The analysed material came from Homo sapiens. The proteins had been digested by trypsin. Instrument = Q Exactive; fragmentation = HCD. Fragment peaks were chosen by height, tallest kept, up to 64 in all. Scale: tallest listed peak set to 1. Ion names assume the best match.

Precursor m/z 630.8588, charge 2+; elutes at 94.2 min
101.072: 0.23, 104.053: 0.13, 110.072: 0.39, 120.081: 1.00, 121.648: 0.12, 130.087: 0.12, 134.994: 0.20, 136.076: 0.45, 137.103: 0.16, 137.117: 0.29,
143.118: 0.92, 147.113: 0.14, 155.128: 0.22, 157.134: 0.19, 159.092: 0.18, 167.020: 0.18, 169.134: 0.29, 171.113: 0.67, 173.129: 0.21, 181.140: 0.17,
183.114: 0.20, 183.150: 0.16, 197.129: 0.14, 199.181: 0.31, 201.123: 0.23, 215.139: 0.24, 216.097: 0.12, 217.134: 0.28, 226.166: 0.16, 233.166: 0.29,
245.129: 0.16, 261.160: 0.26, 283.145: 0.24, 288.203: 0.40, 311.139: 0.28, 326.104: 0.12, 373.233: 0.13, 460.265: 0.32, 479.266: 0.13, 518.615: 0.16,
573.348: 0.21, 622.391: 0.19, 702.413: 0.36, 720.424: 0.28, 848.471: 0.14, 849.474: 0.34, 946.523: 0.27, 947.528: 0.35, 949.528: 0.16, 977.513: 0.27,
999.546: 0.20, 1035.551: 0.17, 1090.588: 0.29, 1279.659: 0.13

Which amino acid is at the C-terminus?
K = lysine.

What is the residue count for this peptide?
The peptide is 11 residues long.

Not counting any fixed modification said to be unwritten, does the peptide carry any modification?
Yes, this peptide has a heavy SILAC label on K11.

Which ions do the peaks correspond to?
101.072 -> Imm-Q, 120.081 -> Imm-F, 137.117 -> y1-18, 143.118 -> a2, 155.128 -> y1, 171.113 -> b2, 226.166 -> y2, 373.233 -> y3, 460.265 -> y4, 573.348 -> y5, 702.413 -> y6-18, 720.424 -> y6, 848.471 -> y7, 977.513 -> y8, 1035.551 -> b9, 1090.588 -> y9

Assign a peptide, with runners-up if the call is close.
AVLEQFLSFAK[Label:13C(6)15N(2)] (99%)

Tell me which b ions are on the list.
b2 and b9.